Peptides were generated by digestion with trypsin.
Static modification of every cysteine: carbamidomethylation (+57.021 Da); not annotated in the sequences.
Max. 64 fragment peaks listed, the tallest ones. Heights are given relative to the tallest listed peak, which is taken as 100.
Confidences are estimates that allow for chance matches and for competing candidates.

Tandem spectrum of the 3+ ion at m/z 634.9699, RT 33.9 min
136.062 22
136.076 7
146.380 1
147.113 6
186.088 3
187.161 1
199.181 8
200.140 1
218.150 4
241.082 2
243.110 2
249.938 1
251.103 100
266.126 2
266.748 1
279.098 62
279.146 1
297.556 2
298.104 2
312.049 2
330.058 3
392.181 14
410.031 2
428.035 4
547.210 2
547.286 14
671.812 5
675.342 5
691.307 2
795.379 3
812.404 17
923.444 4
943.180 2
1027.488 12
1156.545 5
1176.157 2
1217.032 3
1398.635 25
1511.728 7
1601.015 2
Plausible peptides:
#1 DYIIGGQESQHQTNNAK: confident, 99%
Precursor error: +0.6 ppm; Intensity explained: 81%; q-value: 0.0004; Precursor neutral mass: 1901.888 Da
Labelled peaks: a2 (251.103), b2 (279.098), y13 (1398.635), y7 (812.404), y5 (547.286), b3 (392.181), y9 (1027.488), y14 (1511.728), immonium Y (136.076), y1 (147.113), y10 (1156.545), y6 (675.342), y8-NH3 (923.444), y2 (218.150), y7-NH3 (795.379), internal-GQ (186.088), internal-GGQ (243.110), y13-NH3++ (691.307), internal-QH (266.126), y2-H2O (200.140)